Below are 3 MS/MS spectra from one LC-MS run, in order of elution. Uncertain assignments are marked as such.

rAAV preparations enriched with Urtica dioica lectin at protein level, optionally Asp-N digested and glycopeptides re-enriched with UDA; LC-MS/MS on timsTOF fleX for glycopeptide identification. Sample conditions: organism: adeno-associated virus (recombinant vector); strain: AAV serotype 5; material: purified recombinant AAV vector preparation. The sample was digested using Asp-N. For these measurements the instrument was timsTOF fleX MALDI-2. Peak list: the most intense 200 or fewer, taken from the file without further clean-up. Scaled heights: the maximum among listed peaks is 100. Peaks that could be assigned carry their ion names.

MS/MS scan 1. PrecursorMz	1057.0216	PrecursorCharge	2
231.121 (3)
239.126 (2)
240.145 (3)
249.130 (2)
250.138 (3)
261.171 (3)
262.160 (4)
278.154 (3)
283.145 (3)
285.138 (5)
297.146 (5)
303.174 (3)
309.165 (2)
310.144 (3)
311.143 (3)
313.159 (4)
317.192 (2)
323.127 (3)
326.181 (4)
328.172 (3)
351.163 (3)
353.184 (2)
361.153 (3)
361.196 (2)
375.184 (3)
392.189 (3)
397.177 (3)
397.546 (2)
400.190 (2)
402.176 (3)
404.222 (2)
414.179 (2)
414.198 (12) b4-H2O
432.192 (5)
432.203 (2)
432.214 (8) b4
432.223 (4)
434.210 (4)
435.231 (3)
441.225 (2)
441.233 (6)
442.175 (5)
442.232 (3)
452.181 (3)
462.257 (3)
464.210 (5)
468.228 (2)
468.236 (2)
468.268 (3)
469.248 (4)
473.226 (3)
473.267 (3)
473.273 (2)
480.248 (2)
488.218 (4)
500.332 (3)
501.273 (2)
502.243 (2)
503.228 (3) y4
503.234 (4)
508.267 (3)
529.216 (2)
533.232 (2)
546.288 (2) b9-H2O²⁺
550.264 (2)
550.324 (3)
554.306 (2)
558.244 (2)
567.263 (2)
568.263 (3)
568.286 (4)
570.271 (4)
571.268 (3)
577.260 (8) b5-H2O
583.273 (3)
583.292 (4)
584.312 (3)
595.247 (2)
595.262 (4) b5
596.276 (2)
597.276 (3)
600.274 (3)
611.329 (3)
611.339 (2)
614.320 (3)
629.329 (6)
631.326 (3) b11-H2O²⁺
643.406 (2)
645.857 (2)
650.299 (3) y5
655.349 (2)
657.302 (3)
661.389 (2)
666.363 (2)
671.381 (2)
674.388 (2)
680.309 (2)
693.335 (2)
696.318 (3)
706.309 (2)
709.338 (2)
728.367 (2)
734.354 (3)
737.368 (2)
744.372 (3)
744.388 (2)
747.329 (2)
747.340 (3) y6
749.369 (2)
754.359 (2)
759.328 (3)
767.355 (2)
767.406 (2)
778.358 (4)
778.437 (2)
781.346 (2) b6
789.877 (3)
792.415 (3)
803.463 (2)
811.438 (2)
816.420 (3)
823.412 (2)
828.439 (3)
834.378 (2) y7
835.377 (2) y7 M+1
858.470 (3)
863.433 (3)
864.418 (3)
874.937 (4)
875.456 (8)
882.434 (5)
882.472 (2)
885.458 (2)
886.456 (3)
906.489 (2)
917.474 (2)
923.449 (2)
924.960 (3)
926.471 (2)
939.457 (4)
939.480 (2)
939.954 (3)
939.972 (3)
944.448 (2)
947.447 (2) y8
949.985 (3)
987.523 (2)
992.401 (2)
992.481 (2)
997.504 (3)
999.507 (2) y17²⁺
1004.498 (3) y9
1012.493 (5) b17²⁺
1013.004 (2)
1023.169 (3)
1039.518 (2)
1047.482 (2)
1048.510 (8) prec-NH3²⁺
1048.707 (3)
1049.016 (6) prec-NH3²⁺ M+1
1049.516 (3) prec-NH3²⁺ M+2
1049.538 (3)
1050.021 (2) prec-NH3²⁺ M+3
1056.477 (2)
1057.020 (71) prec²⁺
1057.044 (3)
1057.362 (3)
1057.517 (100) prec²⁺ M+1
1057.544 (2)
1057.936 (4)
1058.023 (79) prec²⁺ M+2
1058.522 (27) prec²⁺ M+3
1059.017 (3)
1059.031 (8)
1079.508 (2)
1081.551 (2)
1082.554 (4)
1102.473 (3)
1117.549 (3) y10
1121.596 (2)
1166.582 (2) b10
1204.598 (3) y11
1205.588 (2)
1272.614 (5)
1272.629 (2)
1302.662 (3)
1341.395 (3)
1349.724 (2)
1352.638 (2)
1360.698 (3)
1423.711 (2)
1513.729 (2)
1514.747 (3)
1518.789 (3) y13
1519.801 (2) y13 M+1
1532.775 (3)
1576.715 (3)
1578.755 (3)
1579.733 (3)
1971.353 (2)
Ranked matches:
- DTKSYWKSLGISPFHEFA 0.98
Bonds covered: 13 of 17
Measured neutral mass: 2112.029 Da

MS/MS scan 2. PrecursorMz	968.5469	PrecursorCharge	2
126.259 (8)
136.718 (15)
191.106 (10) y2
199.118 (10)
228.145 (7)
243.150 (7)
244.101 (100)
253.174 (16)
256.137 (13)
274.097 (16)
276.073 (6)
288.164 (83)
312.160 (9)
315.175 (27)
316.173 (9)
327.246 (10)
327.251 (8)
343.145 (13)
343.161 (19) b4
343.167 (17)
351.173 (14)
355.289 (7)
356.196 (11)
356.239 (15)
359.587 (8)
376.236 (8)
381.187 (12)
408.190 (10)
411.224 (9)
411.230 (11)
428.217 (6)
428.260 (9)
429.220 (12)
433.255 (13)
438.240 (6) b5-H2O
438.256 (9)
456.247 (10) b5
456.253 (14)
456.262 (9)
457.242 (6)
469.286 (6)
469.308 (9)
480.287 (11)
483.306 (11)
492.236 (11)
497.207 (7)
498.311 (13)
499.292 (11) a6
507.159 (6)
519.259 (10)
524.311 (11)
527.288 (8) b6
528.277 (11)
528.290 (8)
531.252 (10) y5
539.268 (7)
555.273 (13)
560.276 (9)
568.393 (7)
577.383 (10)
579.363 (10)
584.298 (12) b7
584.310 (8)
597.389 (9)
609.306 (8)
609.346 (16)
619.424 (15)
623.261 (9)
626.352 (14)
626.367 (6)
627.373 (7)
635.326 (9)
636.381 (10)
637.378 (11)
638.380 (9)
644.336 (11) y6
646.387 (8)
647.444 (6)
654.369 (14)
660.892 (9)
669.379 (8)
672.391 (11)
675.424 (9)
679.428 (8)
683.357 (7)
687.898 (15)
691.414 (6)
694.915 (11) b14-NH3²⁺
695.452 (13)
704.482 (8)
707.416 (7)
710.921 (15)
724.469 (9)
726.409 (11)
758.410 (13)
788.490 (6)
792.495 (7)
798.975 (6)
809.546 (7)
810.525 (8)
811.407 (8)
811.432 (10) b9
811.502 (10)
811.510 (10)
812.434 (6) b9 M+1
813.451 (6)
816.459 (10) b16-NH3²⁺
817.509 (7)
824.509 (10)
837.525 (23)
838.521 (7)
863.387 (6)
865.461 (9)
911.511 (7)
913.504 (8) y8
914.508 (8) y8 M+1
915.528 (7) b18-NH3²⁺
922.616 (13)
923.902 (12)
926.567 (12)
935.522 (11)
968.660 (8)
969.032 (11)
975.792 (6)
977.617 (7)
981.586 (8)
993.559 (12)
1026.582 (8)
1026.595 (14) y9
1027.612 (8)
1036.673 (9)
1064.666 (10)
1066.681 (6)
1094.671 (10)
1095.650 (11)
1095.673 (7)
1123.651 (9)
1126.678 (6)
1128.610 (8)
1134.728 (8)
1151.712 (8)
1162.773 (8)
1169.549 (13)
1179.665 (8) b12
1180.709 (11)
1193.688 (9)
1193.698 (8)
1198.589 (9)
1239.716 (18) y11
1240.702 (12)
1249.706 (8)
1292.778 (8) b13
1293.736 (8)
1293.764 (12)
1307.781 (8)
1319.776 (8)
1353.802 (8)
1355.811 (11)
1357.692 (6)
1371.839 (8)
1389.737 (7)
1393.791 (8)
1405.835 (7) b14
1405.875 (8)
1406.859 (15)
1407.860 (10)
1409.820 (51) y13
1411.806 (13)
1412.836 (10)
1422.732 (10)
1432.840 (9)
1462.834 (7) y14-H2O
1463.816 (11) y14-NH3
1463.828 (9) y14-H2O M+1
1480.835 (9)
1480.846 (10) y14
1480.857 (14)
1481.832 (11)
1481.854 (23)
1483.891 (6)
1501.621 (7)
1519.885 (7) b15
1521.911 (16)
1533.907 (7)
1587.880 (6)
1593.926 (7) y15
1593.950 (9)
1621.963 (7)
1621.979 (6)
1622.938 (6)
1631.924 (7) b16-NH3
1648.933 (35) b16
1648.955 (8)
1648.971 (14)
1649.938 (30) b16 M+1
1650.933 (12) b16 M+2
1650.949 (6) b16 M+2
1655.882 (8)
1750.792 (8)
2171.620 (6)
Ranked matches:
- DAGVIAGLNVLRIINEPTA 0.99
Bonds covered: 14 of 18
Measured neutral mass: 1935.079 Da

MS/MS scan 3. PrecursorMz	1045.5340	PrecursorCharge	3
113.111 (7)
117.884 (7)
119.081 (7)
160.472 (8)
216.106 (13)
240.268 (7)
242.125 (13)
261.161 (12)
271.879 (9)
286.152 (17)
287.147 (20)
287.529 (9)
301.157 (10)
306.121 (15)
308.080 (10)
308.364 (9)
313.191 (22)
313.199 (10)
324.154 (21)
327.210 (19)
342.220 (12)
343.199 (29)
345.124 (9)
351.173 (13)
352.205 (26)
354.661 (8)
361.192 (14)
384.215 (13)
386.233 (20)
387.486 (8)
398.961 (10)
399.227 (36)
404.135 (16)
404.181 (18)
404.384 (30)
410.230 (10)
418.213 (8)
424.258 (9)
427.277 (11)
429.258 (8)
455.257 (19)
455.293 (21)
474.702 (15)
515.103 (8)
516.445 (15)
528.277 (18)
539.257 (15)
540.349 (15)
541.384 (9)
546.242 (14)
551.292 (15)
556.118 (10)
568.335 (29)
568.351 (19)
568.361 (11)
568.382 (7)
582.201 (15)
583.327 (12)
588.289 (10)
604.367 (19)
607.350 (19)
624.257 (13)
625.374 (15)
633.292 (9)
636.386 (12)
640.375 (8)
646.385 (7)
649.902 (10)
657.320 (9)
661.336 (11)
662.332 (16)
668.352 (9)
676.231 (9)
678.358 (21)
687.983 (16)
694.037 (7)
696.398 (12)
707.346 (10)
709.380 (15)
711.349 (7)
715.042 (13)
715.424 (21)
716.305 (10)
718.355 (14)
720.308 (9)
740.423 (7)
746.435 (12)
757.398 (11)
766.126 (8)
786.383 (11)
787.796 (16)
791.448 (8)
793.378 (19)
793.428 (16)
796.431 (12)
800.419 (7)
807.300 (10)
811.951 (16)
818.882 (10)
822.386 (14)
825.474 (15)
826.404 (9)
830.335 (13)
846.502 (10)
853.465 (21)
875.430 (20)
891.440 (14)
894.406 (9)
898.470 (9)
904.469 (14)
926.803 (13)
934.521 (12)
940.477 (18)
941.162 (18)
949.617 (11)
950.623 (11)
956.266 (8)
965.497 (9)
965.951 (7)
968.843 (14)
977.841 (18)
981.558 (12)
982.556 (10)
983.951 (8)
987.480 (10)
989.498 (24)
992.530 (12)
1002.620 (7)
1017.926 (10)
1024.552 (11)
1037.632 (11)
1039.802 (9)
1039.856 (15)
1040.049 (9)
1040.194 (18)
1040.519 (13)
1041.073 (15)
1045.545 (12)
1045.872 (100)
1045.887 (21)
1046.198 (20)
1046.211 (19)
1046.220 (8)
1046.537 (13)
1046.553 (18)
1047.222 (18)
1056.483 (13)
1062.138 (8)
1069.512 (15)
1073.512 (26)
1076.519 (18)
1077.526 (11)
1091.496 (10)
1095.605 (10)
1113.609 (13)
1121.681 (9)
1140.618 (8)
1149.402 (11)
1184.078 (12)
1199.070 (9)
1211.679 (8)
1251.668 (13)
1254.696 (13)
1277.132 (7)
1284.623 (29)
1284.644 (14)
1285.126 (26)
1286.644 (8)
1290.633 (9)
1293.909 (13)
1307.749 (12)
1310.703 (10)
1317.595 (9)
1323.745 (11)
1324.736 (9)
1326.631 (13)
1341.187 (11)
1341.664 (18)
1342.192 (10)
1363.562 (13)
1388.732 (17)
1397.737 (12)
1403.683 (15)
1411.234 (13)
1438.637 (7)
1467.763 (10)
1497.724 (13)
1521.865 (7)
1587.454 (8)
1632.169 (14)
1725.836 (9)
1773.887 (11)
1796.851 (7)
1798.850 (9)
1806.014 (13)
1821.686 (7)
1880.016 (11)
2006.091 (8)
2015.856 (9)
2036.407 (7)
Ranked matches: no confident match
Measured neutral mass: 3133.580 Da